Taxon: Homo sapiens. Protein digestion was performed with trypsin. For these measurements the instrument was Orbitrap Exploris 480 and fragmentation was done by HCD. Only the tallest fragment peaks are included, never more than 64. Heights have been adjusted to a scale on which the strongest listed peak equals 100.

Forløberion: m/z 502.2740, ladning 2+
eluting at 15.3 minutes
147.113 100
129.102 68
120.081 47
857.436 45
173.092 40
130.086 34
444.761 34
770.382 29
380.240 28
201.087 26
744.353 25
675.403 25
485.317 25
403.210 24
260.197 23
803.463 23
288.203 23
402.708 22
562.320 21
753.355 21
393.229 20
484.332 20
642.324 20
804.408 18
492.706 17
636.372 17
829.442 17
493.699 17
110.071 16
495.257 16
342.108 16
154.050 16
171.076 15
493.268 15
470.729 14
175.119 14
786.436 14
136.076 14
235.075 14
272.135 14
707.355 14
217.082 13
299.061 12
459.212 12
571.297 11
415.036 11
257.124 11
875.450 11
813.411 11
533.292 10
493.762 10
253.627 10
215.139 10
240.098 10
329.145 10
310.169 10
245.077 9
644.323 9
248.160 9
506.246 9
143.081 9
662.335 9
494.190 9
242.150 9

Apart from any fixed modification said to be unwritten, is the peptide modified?
No, none.

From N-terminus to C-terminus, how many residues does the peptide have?
It contains 9 residues.

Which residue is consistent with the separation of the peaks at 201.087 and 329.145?
Measured gap 128.058 versus residue mass 128.059: a match to glutamine (Q).

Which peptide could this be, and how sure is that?
AEQLSNTLK
Estimated probability: 0.99

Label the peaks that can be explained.
147.113: y1; 129.102: y1-H2O; 857.436: b8; 173.092: a2; 130.086: y1-NH3; 201.087: b2; 744.353: b7; 675.403: y6; 260.197: y2; 803.463: y7; 562.320: y5; 393.229: y7-H2O 2+; 829.442: a8; 493.268: prec-H2O 2+; 786.436: y7-NH3; 493.762: prec-NH3 2+; 329.145: b3
Apparently also in the isolation window: HPPAPAEPSSDLASK/3 at m/z 501.92, with 403.210: b4; 533.292: y5; 571.297: b6; 707.355: y7; 804.408: y8